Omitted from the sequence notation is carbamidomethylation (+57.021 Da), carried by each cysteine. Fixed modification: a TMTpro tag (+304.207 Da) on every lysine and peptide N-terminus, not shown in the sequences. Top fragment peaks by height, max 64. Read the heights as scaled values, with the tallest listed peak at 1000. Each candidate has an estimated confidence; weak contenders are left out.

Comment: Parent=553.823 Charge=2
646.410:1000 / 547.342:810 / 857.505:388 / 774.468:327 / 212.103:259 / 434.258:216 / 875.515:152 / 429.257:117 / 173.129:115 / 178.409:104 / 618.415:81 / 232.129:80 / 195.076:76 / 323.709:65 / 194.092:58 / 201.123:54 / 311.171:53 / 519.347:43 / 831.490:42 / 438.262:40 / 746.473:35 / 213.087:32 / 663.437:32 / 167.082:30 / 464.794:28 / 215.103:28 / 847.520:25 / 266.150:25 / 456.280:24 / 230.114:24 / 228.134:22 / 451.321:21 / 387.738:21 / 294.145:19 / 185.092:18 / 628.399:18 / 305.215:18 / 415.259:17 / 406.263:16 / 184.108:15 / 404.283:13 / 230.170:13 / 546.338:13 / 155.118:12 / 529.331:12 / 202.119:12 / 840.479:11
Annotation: 232.13 y2 +VN, 434.26 b1 +E, 547.34 b2 +L, 646.41 b3 +V, 774.47 b4 +Q, 875.52 b5 +T, 215.10 y2-NH3, 529.33 b2-H2O, 628.40 b3-H2O, 857.51 b5-H2O, 406.26 a1, 519.35 a2, 618.42 a3, 746.47 a4, 847.52 a5, 173.13 internal TV-CO, 201.12 internal TV, 202.12 internal QT-CO, 212.10 internal QT-H2O, 228.13 internal VQ, 230.11 internal QT, 305.22 tag ion
Best hit: ELVQTVN (95%)
Elemental formula: C42[13C]7H84N10[15N]2O16
Matched intensity: 81%
Backbone bonds with an ion: 5 of 6
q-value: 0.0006
Measured neutral mass: 1105.631 Da
Specificity: one end was not made by the enzyme

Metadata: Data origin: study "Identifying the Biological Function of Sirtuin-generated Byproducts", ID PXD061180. Species sampled: Homo sapiens. Conditions of this sample: strain: HCT116; material: cell lysate; extract: soluble fraction after 48-58 °C heat gradient; multiplexed treatments: water control, O-acetyl-ADP-ribose, ADP-ribose, nicotinamide, NAD, AMP (1 mM each). The sample was digested using trypsin. Tandem mass spectra were obtained on Orbitrap Fusion Lumos by means of HCD fragmentation.